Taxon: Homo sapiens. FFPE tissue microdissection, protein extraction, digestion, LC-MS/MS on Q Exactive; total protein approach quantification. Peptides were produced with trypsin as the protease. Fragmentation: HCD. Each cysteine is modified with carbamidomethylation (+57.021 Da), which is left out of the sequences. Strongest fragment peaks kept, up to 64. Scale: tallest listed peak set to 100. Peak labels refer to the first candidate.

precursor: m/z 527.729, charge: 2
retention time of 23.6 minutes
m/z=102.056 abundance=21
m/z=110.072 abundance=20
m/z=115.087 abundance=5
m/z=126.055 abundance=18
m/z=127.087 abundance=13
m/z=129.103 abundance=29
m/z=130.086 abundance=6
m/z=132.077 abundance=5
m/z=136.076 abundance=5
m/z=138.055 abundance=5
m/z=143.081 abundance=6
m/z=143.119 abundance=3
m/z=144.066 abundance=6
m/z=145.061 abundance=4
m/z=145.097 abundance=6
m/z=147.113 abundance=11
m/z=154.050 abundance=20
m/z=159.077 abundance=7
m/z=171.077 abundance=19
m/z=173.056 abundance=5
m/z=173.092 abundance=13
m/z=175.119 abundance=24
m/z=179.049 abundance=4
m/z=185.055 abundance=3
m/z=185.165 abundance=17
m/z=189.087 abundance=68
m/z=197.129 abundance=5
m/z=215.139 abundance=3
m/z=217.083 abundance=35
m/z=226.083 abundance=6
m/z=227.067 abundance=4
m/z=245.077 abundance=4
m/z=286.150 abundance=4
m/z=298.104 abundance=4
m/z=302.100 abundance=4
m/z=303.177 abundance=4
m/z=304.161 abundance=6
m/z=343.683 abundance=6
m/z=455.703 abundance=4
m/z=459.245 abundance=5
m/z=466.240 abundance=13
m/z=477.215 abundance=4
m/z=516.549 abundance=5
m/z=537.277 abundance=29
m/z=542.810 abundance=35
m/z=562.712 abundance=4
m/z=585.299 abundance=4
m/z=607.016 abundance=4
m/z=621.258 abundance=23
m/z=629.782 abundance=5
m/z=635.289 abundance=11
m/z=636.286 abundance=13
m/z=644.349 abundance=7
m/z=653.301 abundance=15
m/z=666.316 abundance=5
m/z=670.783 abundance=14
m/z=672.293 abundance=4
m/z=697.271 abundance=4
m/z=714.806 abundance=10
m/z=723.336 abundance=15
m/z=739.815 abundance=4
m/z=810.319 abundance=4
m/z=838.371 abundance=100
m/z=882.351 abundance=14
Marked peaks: [(102.056, "imm. E"), (136.076, "imm. Y"), (175.119, "y1"), (189.087, "a2"), (217.083, "b2"), (286.150, "y2-NH3"), (302.100, "internal-EN[Deamidated]G"), (303.177, "y2"), (466.240, "y3"), (537.277, "y4"), (666.316, "y5"), (723.336, "y6"), (838.371, "y7")]
Candidate: SEN[Deamidated]GEAYQR
Match confidence: 0.99
Competing matches: none close
Modifications: deamidation on N3 | Chemical formula: C42H63N13O19 | Calculated monoisotopic mass: 1053.4363 Da | Bond coverage: 7 of 8 | Protein match: Zinc transporter ZIP11 (SLC39A11, Q8N1S5) | Neutral mass: 1053.443 Da